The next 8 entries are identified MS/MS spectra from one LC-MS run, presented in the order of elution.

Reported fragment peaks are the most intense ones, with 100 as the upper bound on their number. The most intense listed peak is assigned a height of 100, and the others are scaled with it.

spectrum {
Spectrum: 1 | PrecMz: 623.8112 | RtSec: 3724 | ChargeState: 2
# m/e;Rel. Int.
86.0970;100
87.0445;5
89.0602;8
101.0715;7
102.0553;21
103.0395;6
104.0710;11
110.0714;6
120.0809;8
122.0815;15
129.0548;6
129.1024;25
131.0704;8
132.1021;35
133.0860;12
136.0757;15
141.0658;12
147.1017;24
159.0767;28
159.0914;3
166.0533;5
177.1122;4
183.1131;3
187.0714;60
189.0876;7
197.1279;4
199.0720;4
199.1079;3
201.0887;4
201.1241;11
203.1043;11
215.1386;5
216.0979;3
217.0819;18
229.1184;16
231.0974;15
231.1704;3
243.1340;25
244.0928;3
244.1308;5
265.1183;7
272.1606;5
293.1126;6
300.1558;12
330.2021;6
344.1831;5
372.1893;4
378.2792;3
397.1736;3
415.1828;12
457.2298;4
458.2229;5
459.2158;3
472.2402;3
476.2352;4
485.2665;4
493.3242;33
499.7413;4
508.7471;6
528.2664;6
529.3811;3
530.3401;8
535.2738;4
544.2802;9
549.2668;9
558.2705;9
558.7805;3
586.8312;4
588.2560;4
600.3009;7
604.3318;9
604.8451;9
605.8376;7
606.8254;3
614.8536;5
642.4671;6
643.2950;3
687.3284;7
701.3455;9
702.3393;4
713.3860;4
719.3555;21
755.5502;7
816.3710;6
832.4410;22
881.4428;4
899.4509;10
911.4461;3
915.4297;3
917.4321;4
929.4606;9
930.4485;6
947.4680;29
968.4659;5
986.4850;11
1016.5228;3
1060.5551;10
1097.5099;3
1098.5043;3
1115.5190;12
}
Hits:
1. GELDLDKQSEL, confident
Taxon: Homo sapiens | Observed mass: 1245.608 Da
Peaks accounted for: imm. L/I (86.0970); imm. Q (101.0715); imm. E (102.0553); y(1) (132.1021); a(2) (159.0767); b(2) (187.0714); internal-SE-CO (189.0876); internal-SE-H2O (199.0720); internal-LD-CO (201.1241); internal-QS (216.0979); internal-SE (217.0819); internal-LD (229.1184); y(2)-H2O (243.1340); internal-DK (244.1308); a(3) (272.1606); b(3) (300.1558); internal-DKQ (372.1893); b(4)-H2O (397.1736); b(4) (415.1828); internal-LDLD (457.2298); y(4)-H2O (458.2229); internal-DLDK (472.2402); y(4) (476.2352); b(5) (528.2664); b(10)^2 (558.2705); y(5) (604.3318); b(6) (643.2950); y(6)-H2O (701.3455); y(6) (719.3555); y(7) (832.4410); b(8)-H2O (881.4428); b(8) (899.4509); y(8)-H2O (929.4606); y(8)-NH3 (930.4485); y(8) (947.4680); b(9)-H2O (968.4659); b(9) (986.4850); y(9) (1060.5551); b(10)-H2O (1097.5099); b(10)-NH3 (1098.5043); b(10) (1115.5190)

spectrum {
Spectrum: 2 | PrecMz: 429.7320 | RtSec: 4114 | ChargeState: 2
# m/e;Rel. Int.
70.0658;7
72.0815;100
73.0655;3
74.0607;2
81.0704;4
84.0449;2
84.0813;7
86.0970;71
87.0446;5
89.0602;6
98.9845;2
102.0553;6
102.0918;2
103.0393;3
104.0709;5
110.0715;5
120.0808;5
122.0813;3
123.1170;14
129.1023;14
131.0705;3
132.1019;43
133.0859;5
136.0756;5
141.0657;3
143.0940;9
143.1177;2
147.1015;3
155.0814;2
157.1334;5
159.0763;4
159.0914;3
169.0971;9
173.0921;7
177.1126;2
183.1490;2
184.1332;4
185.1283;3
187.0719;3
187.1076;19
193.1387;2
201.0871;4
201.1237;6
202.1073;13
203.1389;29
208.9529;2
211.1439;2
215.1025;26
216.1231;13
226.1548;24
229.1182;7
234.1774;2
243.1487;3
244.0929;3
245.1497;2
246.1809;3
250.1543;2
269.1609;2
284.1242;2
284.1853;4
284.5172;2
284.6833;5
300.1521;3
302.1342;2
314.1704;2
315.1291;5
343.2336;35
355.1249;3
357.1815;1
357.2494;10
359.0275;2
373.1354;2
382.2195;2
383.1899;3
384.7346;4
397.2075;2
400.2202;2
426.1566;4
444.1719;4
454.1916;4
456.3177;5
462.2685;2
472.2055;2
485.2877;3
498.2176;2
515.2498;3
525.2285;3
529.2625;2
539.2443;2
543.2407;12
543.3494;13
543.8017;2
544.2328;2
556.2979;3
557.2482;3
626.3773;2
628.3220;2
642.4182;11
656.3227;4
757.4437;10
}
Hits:
1. VEAGDAIAL, confident
Taxon: Homo sapiens | Observed mass: 857.449 Da
Peaks accounted for: imm. V (72.0815); imm. E-H2O (84.0449); imm. L/I (86.0970); imm. E (102.0553); y(1) (132.1019); y(2)-H2O (185.1283); a(2) (201.1237); y(2) (203.1389); b(2) (229.1182); internal-AGD (244.0929); b(3) (300.1521); internal-AGDA (315.1291); b(4) (357.1815); internal-EAGD (373.1354); b(5)-H2O (454.1916); b(5) (472.2055); a(6) (515.2498); b(6)-H2O (525.2285); b(6) (543.2407); b(7) (656.3227)

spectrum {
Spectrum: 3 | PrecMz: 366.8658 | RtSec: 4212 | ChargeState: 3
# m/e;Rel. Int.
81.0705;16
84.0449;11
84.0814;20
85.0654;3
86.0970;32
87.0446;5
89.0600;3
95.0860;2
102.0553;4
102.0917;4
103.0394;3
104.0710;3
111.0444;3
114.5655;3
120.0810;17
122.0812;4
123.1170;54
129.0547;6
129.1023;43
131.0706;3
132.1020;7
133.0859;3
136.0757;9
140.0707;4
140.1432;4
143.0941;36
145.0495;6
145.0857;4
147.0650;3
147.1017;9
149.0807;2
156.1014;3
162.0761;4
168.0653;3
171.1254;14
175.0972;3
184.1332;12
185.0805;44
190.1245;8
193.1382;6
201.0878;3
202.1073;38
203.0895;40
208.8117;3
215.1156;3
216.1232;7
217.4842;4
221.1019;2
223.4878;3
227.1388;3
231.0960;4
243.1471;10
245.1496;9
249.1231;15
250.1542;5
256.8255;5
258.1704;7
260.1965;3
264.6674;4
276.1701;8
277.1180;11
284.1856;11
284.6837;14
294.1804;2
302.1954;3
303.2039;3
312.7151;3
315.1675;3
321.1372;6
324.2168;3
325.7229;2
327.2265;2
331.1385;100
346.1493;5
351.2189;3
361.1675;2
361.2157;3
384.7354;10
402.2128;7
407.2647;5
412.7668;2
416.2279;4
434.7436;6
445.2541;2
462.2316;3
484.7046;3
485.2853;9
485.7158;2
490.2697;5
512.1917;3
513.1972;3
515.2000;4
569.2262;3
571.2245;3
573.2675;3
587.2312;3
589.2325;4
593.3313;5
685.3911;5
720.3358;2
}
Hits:
1. TEFKADFKL, fairly confident
Taxon: Homo sapiens | Observed mass: 1097.576 Da
Peaks accounted for: imm. E-H2O (84.0449); imm. K-NH3 (84.0814); imm. L/I (86.0970); imm. E (102.0553); imm. F (120.0810); y(1) (132.1020); b(2) (231.0960); y(2) (260.1965); y(6)^2 (361.2157); y(3) (407.2647); y(7)^2 (434.7436); y(8)-H2O^2 (490.2697); y(5) (593.3313)

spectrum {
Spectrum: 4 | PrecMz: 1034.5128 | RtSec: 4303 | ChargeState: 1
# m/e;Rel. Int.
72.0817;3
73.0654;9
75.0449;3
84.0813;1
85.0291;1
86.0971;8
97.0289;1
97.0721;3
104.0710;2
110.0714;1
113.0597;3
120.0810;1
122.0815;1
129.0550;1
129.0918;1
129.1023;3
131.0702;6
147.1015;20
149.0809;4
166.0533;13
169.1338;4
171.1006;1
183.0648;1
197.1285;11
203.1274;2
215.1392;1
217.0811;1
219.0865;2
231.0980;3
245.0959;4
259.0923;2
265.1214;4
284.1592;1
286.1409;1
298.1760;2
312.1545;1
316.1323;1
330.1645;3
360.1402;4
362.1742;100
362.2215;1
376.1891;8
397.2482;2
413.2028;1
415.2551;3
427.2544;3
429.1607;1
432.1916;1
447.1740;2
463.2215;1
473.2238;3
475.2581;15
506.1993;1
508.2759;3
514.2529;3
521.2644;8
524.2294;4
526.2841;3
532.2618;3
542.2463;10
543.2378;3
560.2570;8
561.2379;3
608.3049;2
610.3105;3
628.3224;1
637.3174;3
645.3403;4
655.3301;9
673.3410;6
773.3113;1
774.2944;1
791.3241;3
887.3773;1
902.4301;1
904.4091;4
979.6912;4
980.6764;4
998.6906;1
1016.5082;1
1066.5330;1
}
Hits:
1. TEESLLPVM[Oxidation], confident
Taxon: Homo sapiens | Observed mass: 1033.506 Da
Peaks accounted for: imm. V (72.0817); imm. L/I (86.0971); y(1) (166.0533); internal-PV-CO (169.1338); internal-PV (197.1285); internal-ES (217.0811); b(2) (231.0980); internal-EE (259.0923); y(2) (265.1214); y(3)-CH4SO (298.1760); internal-ESL-H2O (312.1545); internal-ESL (330.1645); b(3) (360.1402); y(3) (362.1742); b(4)-H2O (429.1607); b(4) (447.1740); y(4) (475.2581); a(5) (532.2618); b(5)-H2O (542.2463); b(5) (560.2570); b(6)-H2O (655.3301); b(6) (673.3410)

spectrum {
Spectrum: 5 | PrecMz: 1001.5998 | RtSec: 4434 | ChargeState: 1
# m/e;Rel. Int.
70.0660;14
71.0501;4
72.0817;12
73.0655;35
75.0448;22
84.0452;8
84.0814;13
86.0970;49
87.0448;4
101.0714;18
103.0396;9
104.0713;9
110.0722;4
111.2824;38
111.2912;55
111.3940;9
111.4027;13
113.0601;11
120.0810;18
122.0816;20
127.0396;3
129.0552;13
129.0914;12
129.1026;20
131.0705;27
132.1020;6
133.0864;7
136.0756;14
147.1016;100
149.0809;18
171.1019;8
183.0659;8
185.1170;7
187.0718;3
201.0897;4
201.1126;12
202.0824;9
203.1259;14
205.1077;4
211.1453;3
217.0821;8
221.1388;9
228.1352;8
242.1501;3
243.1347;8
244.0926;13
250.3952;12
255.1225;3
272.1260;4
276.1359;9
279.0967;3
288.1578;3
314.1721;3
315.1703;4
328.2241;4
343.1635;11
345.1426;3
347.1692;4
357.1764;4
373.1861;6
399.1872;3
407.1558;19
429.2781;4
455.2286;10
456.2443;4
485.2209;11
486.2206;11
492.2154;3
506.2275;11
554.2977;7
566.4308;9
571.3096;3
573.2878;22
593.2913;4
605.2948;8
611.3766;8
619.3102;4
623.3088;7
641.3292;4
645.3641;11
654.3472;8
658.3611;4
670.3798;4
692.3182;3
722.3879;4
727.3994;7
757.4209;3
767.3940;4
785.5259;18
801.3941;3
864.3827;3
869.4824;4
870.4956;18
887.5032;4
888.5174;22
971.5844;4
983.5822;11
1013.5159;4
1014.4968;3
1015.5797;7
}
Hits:
1. SERVVSVLL, fairly confident
Taxon: Homo sapiens | Observed mass: 1000.593 Da
Peaks accounted for: imm. V (72.0817); imm. E-H2O (84.0452); imm. L/I (86.0970); y(1) (132.1020); b(2) (217.0821); b(3) (373.1861); b(4)-NH3 (455.2286); b(5)-NH3 (554.2977); b(5) (571.3096); b(6)-NH3 (641.3292); b(6) (658.3611); b(7) (757.4209); y(7) (785.5259); b(8) (870.4956); prec-H2O (983.5822)

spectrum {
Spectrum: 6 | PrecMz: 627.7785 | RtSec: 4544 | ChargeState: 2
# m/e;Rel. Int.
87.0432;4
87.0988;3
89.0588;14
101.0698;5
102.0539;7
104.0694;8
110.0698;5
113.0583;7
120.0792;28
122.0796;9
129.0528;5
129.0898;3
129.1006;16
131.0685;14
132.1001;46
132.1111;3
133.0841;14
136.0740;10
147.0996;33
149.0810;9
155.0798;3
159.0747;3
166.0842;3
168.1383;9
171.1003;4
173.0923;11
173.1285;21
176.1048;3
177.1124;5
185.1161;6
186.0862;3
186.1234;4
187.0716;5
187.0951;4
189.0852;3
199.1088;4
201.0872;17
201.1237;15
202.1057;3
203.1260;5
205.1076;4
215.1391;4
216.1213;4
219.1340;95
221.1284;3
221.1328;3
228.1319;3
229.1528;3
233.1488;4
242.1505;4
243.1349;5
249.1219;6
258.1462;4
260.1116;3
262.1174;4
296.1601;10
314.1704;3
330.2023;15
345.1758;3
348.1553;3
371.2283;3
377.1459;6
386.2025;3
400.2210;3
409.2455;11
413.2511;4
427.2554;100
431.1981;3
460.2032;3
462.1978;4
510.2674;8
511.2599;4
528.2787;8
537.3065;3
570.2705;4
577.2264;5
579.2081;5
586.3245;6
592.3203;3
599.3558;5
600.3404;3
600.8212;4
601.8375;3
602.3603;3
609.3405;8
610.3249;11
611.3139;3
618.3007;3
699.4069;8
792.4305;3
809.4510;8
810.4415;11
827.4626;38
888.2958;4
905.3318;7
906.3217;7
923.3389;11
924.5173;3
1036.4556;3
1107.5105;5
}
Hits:
1. AEFNDSDSGISL, confident
Taxon: Homo sapiens | Observed mass: 1253.542 Da
Peaks accounted for: imm. E (102.0539); imm. F (120.0792); y(1) (132.1001); a(2) (173.0923); b(2) (201.0872); y(2)-H2O (201.1237); y(2) (219.1340); internal-SGI (258.1462); internal-SGIS (345.1758); b(3) (348.1553); y(4)-H2O (371.2283); internal-FND (377.1459); b(4) (462.1978); b(5) (577.2264); b(9)-H2O (905.3318); b(9) (923.3389); y(10)-H2O (1036.4556)

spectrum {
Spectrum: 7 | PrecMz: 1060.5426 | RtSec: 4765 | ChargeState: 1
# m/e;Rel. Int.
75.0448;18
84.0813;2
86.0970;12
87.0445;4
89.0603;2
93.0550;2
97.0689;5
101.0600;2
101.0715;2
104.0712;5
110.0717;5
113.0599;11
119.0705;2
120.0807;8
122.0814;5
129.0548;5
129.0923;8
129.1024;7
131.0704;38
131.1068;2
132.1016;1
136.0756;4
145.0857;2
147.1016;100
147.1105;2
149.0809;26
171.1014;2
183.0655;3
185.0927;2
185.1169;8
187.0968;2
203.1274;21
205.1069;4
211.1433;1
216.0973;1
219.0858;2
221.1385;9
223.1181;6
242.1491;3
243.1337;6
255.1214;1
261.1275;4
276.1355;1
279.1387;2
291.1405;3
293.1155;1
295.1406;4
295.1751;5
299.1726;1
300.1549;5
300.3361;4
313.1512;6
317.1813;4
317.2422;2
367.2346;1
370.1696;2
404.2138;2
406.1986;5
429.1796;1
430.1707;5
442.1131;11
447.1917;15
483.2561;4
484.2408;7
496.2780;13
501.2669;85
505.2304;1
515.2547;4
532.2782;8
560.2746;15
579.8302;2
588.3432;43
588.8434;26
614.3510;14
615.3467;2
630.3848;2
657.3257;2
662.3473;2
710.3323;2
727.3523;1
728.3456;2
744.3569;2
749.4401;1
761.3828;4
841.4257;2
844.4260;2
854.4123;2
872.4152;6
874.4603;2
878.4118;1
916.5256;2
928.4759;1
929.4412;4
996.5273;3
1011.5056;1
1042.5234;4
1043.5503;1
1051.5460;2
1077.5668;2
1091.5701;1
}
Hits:
1. GELM[Oxidation]LPSQGL, fairly confident
Taxon: Homo sapiens | Observed mass: 1059.535 Da
Peaks accounted for: imm. L/I (86.0970); imm. Q (101.0715); y(1) (132.1016); internal-PSQ-H2O (295.1406); y(3)-H2O (299.1726); b(3) (300.1549); internal-PSQ (313.1512); y(3) (317.1813); internal-PSQG (370.1696); y(4) (404.2138); b(4) (447.1917); y(5)-H2O (483.2561); y(5)-NH3 (484.2408); b(5)-CH4SO (496.2780); y(5) (501.2669); a(5) (532.2782); b(5) (560.2746); y(6) (614.3510); b(6) (657.3257); b(7) (744.3569); y(7) (761.3828); a(8) (844.4260); b(8)-H2O (854.4123); b(8) (872.4152); y(8) (874.4603); b(9) (929.4412); prec-H2O (1042.5234)

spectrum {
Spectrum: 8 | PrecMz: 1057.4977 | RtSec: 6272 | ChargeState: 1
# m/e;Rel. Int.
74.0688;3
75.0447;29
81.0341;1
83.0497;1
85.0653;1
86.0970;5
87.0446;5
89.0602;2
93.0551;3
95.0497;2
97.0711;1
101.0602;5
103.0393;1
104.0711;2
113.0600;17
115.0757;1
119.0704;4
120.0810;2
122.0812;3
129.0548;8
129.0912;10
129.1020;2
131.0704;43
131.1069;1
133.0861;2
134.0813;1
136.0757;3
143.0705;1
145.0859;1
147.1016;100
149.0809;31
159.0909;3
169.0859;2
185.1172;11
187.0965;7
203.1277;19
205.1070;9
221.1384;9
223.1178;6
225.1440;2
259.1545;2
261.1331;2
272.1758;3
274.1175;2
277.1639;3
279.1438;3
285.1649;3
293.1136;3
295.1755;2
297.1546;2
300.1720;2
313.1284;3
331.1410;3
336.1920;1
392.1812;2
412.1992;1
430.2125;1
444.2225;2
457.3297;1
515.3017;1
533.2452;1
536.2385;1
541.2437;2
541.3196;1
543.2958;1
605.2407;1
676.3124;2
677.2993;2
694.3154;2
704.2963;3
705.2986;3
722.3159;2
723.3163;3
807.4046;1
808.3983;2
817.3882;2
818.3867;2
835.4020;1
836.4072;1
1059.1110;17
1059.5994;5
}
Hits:
1. YEVGSWIGF, fairly confident
Taxon: Homo sapiens | Observed mass: 1056.490 Da
Peaks accounted for: imm. L/I (86.0970); imm. F (120.0810); imm. Y (136.0757); imm. W (159.0909); b(2) (293.1136); y(3) (336.1920); b(3) (392.1812); b(5) (536.2385); b(6)-H2O (704.2963); b(6) (722.3159); a(7) (807.4046); b(7)-H2O (817.3882); b(7)-H2O+i (818.3867); b(7) (835.4020)

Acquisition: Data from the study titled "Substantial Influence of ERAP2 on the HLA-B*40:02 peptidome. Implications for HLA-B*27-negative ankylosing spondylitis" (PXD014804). The sample was prepared from Homo sapiens. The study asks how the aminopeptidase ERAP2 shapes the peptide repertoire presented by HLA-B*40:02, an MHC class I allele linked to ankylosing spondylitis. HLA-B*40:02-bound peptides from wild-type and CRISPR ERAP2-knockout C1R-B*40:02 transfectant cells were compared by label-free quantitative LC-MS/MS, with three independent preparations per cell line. Sample details: strain: HMy2.C1R transfected with HLA-B*40:02; material: B lymphoblastoid cells; extract: HLA class I-bound peptides (W6/32 immunoaffinity, acid elution). Protease: none. Measured on Q Exactive (HCD).